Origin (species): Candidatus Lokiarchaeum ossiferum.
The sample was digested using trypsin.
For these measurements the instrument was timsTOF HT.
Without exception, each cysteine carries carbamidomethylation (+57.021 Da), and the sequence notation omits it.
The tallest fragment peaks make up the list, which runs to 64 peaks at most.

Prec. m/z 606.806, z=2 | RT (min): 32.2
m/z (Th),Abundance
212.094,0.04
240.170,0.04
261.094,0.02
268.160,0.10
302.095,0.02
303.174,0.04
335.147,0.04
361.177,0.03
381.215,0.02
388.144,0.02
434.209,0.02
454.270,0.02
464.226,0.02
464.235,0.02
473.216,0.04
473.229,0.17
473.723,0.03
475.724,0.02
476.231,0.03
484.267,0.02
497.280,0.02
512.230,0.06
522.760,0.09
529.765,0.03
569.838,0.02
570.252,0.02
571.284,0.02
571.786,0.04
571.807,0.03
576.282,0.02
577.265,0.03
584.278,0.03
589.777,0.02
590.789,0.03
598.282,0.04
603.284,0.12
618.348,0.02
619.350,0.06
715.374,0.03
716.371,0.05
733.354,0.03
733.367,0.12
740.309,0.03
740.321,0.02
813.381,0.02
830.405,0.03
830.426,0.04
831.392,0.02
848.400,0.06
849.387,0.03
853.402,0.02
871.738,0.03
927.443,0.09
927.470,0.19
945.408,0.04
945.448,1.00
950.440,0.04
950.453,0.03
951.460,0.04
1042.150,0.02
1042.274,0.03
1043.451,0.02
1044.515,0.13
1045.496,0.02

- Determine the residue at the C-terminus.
  That is arginine (R).

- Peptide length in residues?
  It has 11 residues.

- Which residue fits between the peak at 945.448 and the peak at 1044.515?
  That is a gap of 99.067, so it matches valine (V) (residue mass 99.068).

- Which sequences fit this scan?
  APVPDDAIVCR
Confidence: 99%

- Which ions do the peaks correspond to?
  - 335.147: y2
- 618.348: y5
- 733.367: y6
- 848.400: y7
- 945.448: y8
- 473.229: y8²⁺
- 1044.515: y9
- 522.760: y9²⁺
- 571.284: y10²⁺
- 927.443: y8-H2O
- 464.226: y8-H2O²⁺
- 577.265: b6-H2O
- 240.170: a3
- 598.282: prec-NH3²⁺

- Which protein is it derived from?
  Ferredoxin--NADP reductase (NEF87_004805, A0ABY6HYA4), residues 601 to 611.

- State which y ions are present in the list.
  y2, y5, y6, y7, y8, y9 and y10.

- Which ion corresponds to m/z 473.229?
  m/z: 473.229 | Ion: y8²⁺ | Description: the last 8 residues (PDDAIVCR), charge 2+

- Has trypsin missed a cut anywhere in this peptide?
  Count: 0.